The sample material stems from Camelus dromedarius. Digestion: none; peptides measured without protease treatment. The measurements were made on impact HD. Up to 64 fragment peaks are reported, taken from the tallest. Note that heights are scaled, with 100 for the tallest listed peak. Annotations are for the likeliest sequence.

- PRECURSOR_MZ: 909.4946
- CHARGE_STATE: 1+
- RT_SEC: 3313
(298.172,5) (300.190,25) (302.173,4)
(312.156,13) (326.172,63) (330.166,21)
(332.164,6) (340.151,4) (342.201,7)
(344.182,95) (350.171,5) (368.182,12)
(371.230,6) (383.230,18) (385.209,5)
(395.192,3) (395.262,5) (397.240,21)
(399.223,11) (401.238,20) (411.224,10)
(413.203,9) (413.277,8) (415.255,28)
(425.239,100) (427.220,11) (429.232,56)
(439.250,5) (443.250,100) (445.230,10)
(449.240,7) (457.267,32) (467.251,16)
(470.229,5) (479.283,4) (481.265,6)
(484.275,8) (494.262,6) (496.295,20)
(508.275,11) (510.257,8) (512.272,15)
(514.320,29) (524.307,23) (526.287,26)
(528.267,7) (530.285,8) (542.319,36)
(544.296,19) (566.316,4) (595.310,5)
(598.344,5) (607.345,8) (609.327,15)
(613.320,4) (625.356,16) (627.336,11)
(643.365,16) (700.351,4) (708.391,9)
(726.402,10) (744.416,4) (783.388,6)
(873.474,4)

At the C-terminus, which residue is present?
Phenylalanine [F].

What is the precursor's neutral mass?
Result 908.487 Da; calc: (m/z − 1.00728) × 1.

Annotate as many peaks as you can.
443.250: b_4, 425.239: b_4-H2O, 344.182: b_3, 429.232: internal ETVV, 542.319: b_5, 514.320: a_5, 415.255: a_4, 300.190: internal TVV, 524.307: b_5-H2O, 330.166: internal ETV, 401.238: internal TVVT, 625.356: b_6-H2O, 643.365: b_6, 467.251: y_4, 312.156: internal ETV-H2O, 368.182: y_3, 726.402: b_7-H2O, 449.240: y_4-H2O, 350.171: y_3-H2O, 744.416: b_7, 566.316: y_5, 302.173: internal VTT

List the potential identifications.
IETVVTTF
Estimated confidence: highly likely, 90%
Other contenders: LDTIVTTF (less likely, 10%)
More than one peptide fits the precursor and some of the fragments.

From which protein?
Protein S100-A13 (Cadr_000024772, A0A5N4CNP9), residues 13 to 20.

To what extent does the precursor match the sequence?
The deviation from the calculated m/z of 909.4928 is +2.0 ppm.

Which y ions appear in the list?
y3, y4 and y5.

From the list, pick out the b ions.
b3, b4, b5, b6 and b7.